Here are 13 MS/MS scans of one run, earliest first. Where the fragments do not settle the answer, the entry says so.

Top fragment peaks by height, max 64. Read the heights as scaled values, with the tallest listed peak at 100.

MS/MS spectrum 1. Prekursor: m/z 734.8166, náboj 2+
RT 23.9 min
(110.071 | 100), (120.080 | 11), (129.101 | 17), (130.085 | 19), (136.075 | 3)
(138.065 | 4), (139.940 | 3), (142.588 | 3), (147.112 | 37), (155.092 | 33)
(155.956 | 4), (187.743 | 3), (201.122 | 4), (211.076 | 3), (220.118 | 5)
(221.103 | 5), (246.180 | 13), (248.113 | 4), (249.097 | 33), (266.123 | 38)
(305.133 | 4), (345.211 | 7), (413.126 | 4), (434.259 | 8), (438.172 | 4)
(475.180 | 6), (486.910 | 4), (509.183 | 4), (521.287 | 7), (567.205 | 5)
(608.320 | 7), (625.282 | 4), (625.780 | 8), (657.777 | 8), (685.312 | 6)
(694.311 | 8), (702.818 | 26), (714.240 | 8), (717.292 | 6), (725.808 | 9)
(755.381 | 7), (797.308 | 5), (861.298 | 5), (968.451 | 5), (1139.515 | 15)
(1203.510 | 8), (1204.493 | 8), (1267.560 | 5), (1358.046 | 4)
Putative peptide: unknown
Observed mass: 1467.619 Da

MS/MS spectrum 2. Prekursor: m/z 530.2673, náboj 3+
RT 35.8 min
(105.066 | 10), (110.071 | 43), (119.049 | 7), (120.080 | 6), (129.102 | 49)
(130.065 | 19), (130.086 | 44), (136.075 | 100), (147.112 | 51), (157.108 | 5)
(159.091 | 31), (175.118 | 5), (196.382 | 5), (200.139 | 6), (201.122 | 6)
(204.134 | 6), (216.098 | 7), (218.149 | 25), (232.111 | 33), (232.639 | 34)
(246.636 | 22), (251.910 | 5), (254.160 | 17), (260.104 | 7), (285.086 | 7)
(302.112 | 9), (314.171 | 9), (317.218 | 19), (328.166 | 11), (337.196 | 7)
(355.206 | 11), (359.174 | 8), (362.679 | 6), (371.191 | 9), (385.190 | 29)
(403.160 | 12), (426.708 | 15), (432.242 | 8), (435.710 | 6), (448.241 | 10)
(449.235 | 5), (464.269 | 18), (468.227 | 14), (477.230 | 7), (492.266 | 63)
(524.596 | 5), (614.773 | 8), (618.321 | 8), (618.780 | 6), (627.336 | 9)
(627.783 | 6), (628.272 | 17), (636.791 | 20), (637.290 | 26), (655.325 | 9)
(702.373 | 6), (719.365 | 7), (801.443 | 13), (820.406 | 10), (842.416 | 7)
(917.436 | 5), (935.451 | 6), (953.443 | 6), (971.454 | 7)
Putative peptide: no reliable match
Observed mass: 1587.780 Da

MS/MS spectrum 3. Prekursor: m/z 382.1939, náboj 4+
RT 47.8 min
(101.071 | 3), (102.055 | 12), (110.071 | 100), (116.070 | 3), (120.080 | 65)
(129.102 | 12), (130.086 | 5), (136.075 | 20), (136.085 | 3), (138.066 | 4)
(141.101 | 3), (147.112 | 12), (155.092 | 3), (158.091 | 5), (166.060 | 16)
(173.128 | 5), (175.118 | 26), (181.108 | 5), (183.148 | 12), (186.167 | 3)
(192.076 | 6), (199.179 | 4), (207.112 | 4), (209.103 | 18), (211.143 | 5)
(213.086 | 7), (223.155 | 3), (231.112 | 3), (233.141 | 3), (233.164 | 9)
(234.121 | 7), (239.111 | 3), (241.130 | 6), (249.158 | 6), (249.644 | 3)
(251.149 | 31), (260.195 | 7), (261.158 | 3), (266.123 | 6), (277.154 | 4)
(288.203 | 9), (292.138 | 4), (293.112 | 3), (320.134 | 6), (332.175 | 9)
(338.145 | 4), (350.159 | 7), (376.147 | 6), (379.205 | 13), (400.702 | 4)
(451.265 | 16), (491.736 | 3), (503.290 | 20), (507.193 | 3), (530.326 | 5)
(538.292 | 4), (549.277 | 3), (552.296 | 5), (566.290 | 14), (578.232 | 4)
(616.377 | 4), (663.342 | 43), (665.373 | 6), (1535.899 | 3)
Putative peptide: LHQFEAHPD[Methyl]YVR (prob. 35%)
Observed mass: 1524.746 Da
Annotation: {"175.118": "y1", "566.290": "y4", "663.342": "y5", "332.175": "y5^2+", "400.702": "y6^2+", "251.149": "b2", "379.205": "b3", "158.091": "y1-NH3", "491.736": "y8-H2O^2+", "233.141": "b2-H2O", "223.155": "a2", "181.108": "internal AH-CO", "209.103": "internal AH", "266.123": "internal HQ", "293.112": "internal D[Methyl]Y", "320.134": "internal EAH-H2O", "338.145": "internal EAH", "101.071": "immonium Q", "102.055": "immonium E", "110.071": "immonium H", "120.080": "immonium F", "136.075": "immonium Y"}

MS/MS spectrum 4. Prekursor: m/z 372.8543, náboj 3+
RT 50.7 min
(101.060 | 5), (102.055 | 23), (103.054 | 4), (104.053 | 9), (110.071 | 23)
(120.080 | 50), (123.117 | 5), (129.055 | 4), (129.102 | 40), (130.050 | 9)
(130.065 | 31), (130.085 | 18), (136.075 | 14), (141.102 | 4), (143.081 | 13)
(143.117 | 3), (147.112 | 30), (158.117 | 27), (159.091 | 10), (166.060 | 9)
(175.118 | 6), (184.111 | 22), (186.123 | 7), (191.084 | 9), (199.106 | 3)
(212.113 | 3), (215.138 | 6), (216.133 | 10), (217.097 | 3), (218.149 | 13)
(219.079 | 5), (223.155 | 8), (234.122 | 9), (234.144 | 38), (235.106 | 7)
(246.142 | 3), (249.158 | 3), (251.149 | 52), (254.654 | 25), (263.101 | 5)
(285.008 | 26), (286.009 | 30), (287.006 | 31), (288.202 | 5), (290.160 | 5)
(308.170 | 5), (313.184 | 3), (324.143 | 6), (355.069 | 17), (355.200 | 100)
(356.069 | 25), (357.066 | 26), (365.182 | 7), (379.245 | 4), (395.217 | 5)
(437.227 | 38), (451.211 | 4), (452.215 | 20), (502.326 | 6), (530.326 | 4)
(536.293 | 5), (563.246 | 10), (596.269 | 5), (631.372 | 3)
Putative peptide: LHWVESMSK (prob. 65%); alternatively LHWVEAM[Oxidation]SK (prob. 30%)
More than one peptide fits the precursor and some of the fragments.
Observed mass: 1115.541 Da
Annotation, assuming the first: {"147.112": "y1", "234.144": "y2", "365.182": "y3", "452.215": "y4", "251.149": "b2", "437.227": "b3", "536.293": "b4", "129.102": "y1-H2O", "130.085": "y1-NH3", "216.133": "y2-H2O", "563.246": "y5-H2O", "223.155": "a2", "102.055": "immonium E", "104.053": "immonium M", "110.071": "immonium H", "159.091": "immonium W"}

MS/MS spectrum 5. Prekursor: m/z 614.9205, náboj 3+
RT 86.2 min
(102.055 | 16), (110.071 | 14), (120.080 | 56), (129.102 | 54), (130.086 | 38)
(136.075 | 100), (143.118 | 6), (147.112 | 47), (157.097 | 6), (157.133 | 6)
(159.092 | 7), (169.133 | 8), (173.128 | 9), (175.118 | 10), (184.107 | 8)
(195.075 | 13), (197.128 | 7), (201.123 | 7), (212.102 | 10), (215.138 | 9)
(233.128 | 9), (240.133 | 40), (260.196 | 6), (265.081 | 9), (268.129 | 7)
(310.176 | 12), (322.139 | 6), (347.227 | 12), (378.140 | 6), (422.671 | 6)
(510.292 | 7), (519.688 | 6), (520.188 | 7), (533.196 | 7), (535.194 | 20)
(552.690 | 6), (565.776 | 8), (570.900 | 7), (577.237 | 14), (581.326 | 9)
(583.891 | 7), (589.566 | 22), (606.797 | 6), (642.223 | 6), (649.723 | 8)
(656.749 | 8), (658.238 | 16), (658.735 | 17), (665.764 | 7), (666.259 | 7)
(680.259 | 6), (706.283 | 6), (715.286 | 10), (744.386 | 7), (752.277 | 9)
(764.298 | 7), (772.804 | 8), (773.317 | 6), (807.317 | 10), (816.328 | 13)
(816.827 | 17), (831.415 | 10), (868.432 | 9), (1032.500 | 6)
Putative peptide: NPSEVTQDEYNAFYK, carrying a calcium ion in place of two protons (+37.947 Da) at an undetermined site (prob. 40%)
Observed mass: 1841.740 Da
Annotation: {"147.112": "y1", "310.176": "y2", "816.328": "y13^2+", "212.102": "b2", "129.102": "y1-H2O", "130.086": "y1-NH3", "764.298": "y12-NH3^2+", "807.317": "y13-H2O^2+", "195.075": "b2-NH3", "184.107": "a2", "680.259": "internal PSE[Cation:Ca]VTQ", "102.055": "immonium E", "120.080": "immonium F", "136.075": "immonium Y", "816.827": "y13^2+ M+1"}

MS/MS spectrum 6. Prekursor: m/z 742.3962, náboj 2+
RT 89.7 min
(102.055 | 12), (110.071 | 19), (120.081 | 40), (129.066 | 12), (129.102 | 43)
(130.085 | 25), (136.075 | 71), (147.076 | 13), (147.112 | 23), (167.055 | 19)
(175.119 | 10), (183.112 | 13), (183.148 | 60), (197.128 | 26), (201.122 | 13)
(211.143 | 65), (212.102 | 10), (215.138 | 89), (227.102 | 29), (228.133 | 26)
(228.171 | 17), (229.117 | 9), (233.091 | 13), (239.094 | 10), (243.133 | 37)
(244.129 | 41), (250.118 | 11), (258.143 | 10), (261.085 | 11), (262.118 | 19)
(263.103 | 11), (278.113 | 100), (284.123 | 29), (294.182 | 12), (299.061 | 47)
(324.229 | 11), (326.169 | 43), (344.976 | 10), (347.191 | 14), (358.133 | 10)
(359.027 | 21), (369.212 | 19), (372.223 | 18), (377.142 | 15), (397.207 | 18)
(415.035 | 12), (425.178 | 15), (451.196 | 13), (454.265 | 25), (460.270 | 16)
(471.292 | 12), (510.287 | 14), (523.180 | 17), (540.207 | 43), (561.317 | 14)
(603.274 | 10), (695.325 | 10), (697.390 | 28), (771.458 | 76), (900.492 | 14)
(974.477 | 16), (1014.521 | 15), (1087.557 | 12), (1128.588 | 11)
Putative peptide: EILNNEPLTLAEK (prob. 99%)
Formula: C65H110N16O23
Mass error: -10.2 ppm
Intensity explained: 26%
Protein: Aconitate hydratase, mitochondrial (DASC09_047590, A0AAV5QRQ2)
Position in protein: 55-67
Observed mass: 1482.778 Da
Annotation: {"147.112": "y1", "347.191": "y3", "460.270": "y4", "561.317": "y5", "771.458": "y7", "900.492": "y8", "1128.588": "y10", "243.133": "b2", "129.102": "y1-H2O", "130.085": "y1-NH3", "258.143": "y2-H2O", "695.325": "b6-H2O", "102.055": "a1", "215.138": "a2", "358.133": "internal NNE"}

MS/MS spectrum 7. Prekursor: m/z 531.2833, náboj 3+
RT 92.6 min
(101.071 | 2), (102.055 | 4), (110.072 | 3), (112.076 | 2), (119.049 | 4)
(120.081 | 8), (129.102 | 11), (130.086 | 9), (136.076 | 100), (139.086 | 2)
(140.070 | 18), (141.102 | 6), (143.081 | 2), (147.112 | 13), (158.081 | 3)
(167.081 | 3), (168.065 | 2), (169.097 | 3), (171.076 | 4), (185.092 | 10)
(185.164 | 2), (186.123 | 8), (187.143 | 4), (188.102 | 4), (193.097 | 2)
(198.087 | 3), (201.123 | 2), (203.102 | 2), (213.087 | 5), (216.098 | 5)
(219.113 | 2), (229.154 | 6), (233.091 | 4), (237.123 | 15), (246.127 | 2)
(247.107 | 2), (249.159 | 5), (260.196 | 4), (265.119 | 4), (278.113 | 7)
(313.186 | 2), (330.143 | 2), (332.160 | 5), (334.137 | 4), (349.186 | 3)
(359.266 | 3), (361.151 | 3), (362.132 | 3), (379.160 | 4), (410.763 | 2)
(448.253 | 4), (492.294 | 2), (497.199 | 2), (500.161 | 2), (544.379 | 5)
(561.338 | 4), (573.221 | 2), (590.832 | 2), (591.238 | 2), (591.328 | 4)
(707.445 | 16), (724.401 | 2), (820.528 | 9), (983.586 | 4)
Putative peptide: ETYNTYIYK[Carbamidomethyl]VLK (prob. 90%)
Formula: C75H114N16O22
Mass error: -0.8 ppm
Intensity explained: 66%
Observed mass: 1590.828 Da
Annotation: {"147.112": "y1", "260.196": "y2", "359.266": "y3", "544.379": "y4", "707.445": "y5", "820.528": "y6", "410.763": "y6^2+", "983.586": "y7", "492.294": "y7^2+", "129.102": "y1-H2O", "130.086": "y1-NH3", "590.832": "y9-H2O^2+", "591.328": "y9-NH3^2+", "213.087": "b2-H2O", "591.238": "b5-H2O", "102.055": "a1", "203.102": "a2", "188.102": "internal NT-CO", "198.087": "internal NT-H2O", "216.098": "internal NT", "237.123": "internal TY-CO", "247.107": "internal TY-H2O", "265.119": "internal TY", "278.113": "internal YN", "349.186": "internal YK[Carbamidomethyl]", "361.151": "internal TYN-H2O", "379.160": "internal TYN", "448.253": "internal YK[Carbamidomethyl]V", "561.338": "internal IYK[Carbamidomethyl]V", "136.076": "immonium Y"}

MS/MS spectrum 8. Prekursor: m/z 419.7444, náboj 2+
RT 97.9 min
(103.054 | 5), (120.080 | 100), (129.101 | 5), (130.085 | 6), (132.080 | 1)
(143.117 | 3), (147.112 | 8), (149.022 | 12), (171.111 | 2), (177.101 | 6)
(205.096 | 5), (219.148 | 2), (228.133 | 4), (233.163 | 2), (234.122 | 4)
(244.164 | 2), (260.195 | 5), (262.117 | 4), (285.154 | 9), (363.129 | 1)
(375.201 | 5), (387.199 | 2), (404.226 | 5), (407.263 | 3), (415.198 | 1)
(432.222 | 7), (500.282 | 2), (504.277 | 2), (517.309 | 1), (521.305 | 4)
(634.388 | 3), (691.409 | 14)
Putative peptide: FGLNFIK (prob. 99%)
Formula: C42H63N9O9
Mass error: -0.7 ppm
Intensity explained: 87%
Protein: Succinate--CoA ligase [ADP-forming] subunit beta, mitochondrial (DASC09_016000, A0AAV5QIG4)
Position in protein: 279-285
Observed mass: 837.474 Da
Annotation: {"147.112": "y1", "260.195": "y2", "407.263": "y3", "521.305": "y4", "634.388": "y5", "691.409": "y6", "205.096": "b2", "432.222": "b4", "129.101": "y1-H2O", "130.085": "y1-NH3", "504.277": "y4-NH3", "415.198": "b4-NH3", "177.101": "a2", "404.226": "a4", "143.117": "internal GL-CO", "171.111": "internal GL", "228.133": "internal LN", "234.122": "internal NF-CO", "262.117": "internal NF", "285.154": "internal GLN", "375.201": "internal LNF", "120.080": "immonium F"}

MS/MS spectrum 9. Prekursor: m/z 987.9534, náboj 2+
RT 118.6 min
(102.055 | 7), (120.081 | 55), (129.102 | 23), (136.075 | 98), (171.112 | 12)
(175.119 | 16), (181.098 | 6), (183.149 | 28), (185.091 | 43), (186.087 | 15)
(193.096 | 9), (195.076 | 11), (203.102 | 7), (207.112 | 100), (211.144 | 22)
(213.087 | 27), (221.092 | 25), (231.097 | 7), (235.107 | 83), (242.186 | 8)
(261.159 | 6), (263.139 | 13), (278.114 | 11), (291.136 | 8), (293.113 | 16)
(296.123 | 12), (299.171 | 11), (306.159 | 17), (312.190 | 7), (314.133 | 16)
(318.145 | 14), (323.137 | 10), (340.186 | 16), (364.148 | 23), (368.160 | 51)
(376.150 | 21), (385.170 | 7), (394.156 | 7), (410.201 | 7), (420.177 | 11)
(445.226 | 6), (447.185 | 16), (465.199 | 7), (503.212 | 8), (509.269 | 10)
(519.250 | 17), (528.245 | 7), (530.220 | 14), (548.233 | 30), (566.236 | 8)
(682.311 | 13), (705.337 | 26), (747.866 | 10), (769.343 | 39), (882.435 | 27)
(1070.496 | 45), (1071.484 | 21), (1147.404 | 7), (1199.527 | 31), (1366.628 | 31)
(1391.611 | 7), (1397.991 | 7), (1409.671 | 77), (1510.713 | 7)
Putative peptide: AYETTPLEGMLSYSQQ[Deamidated]R (prob. 55%); alternatively AYETTPLEGMLSYSQ[Deamidated]QR (prob. 40%)
These differ only in where the modification sits.
Protein: Peptidase M24 domain-containing protein (DASC09_042280, A0AAV5QPR5)
Position in protein: 178-194
Observed mass: 1973.892 Da
Annotation, assuming the first: {"175.119": "y1", "519.250": "y4", "682.311": "y5", "769.343": "y6", "882.435": "y7", "1070.496": "y9", "1199.527": "y10", "1409.671": "y12", "705.337": "y12^2+", "1510.713": "y13", "235.107": "b2", "364.148": "b3", "465.199": "b4", "566.236": "b5", "447.185": "b4-H2O", "548.233": "b5-H2O", "207.112": "a2", "183.149": "internal PL-CO", "185.091": "internal TT-H2O", "203.102": "internal TT", "211.144": "internal PL", "213.087": "internal ET-H2O", "231.097": "internal ET", "293.113": "internal YE", "312.190": "internal TPL", "340.186": "internal PLE", "528.245": "internal PLEGM", "102.055": "immonium E", "136.075": "immonium Y"}

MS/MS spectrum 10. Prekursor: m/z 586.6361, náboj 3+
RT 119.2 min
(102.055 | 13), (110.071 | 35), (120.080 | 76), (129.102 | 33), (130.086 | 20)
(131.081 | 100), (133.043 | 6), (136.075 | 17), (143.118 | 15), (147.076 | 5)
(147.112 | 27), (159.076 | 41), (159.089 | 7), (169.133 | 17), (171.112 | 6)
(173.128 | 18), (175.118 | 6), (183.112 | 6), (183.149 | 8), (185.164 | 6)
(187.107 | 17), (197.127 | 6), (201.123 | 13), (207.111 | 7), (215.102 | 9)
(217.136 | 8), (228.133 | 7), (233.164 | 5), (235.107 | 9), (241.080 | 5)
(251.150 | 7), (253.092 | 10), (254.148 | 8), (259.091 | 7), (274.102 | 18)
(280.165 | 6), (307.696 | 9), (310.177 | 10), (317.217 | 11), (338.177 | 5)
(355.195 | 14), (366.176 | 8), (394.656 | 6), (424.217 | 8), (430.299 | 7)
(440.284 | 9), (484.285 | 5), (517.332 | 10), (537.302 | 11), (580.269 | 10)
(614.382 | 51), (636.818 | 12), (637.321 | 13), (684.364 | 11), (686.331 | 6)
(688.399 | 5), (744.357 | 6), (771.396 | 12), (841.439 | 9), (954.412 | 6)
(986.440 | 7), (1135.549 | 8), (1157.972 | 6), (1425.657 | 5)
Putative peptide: SADVIHDFC[Carbamidomethyl]VPSLGLK (prob. 99%)
Formula: C78H124N20O24S
Mass error: +2.7 ppm
Intensity explained: 71%
Protein: Cytochrome c oxidase polypeptide II (DASC09_054680, A0AAV5QWC0)
Position in protein: 22-37
Observed mass: 1756.886 Da
Annotation: {"147.112": "y1", "317.217": "y3", "430.299": "y4", "517.332": "y5", "614.382": "y6", "307.696": "y6^2+", "636.818": "y11^2+", "159.076": "b2", "274.102": "b3", "129.102": "y1-H2O", "130.086": "y1-NH3", "684.364": "y12-H2O^2+", "131.081": "a2", "143.118": "internal LG-CO", "169.133": "internal VP-CO", "171.112": "internal LG", "173.128": "internal SL-CO", "183.112": "internal SL-H2O", "187.107": "internal DV-CO", "197.127": "internal VP", "201.123": "internal SL", "215.102": "internal DV", "251.150": "internal IH", "253.092": "internal HD", "355.195": "internal PSLG", "366.176": "internal IHD", "110.071": "immonium H", "120.080": "immonium F", "133.043": "immonium C(cam)", "637.321": "y11^2+ M+1"}

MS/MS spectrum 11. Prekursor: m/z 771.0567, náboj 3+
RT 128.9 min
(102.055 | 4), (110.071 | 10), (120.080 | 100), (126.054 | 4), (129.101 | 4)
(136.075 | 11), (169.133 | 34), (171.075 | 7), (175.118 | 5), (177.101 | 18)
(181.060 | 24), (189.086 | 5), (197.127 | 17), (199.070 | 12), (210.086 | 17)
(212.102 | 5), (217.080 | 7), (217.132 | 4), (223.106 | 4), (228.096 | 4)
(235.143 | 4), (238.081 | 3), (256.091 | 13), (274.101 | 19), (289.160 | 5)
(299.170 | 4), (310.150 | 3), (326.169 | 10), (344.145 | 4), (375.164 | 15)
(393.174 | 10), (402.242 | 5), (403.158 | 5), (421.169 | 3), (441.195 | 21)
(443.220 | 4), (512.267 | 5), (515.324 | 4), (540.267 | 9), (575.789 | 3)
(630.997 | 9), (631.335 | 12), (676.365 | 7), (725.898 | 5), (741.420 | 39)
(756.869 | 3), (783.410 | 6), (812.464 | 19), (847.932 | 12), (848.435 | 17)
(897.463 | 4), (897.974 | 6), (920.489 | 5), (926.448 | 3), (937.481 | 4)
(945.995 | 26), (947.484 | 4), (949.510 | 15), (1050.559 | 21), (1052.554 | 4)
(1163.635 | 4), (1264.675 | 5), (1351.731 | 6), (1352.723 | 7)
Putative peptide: unidentified
Observed mass: 2310.148 Da

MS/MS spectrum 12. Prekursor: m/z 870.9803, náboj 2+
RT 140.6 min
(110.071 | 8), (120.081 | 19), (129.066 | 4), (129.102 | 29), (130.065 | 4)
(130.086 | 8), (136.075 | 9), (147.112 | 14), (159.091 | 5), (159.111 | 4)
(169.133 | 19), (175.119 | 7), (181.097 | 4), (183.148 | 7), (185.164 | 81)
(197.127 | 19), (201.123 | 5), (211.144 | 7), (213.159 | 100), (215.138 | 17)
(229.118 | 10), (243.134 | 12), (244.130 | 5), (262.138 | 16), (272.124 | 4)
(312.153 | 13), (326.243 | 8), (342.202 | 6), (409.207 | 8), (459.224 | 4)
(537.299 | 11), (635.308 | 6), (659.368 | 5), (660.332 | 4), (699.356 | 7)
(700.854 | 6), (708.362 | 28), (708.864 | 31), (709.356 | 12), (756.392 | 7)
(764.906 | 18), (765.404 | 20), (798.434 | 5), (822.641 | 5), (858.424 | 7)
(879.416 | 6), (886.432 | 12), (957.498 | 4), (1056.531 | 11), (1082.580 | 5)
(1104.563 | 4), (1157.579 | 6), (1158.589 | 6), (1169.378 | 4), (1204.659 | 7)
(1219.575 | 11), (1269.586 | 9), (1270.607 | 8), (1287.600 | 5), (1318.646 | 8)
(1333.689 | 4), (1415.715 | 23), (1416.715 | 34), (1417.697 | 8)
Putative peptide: IVLPVDFVIADKFDK and a sodium ion in place of a proton (+21.982 Da), position not fixed by the fragments (prob. 90%)
Protein: Phosphoglycerate kinase (DASC09_031200, A0AAV5QN90)
Position in protein: 278-292
Observed mass: 1739.946 Da
Annotation: {"147.112": "y1", "262.138": "y2", "409.207": "y3", "537.299": "y4", "858.424": "y7", "957.498": "y8", "1104.563": "y9", "1219.575": "y10", "1318.646": "y11", "1415.715": "y12", "708.362": "y12^2+", "764.906": "y13^2+", "213.159": "b2", "326.243": "b3", "1204.659": "b11", "129.102": "y1-H2O", "130.086": "y1-NH3", "244.130": "y2-H2O", "699.356": "y12-H2O^2+", "756.392": "y13-NH3^2+", "185.164": "a2", "169.133": "internal PV-CO", "183.148": "internal LP-CO", "197.127": "internal PV", "211.144": "internal LP", "312.153": "internal PVD", "459.224": "internal PVDF", "120.081": "immonium F", "708.864": "y12^2+ M+1", "765.404": "y13^2+ M+1", "1416.715": "y12 M+1"}

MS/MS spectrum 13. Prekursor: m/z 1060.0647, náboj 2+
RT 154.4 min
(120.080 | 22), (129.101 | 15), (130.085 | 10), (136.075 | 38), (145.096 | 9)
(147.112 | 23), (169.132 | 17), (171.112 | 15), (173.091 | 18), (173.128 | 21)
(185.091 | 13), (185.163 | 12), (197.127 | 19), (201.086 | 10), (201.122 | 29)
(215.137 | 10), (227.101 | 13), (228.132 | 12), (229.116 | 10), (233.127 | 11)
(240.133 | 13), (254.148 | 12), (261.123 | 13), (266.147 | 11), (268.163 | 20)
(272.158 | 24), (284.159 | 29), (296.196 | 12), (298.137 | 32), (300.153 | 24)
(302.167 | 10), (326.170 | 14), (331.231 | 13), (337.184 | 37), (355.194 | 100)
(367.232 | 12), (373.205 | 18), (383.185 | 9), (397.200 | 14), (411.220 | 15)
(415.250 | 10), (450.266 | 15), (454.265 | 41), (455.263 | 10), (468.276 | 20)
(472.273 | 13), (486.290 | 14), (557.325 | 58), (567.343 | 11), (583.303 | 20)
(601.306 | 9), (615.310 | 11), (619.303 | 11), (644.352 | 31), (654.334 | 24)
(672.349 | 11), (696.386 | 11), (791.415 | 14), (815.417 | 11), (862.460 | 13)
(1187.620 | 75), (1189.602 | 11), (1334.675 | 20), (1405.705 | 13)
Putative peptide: none found
Observed mass: 2118.115 Da

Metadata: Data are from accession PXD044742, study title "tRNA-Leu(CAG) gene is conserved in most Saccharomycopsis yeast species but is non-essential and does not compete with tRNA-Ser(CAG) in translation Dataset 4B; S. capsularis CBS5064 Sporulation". organism=Saccharomycopsis capsularis. Recorded for this sample: strain: CBS 5064; material: cells; treatment: sporulation conditions; medium: YM agar; time: 24 days at 25 °C. The proteins were cleaved with trypsin. Tandem mass spectra were obtained on Q Exactive by means of HCD fragmentation.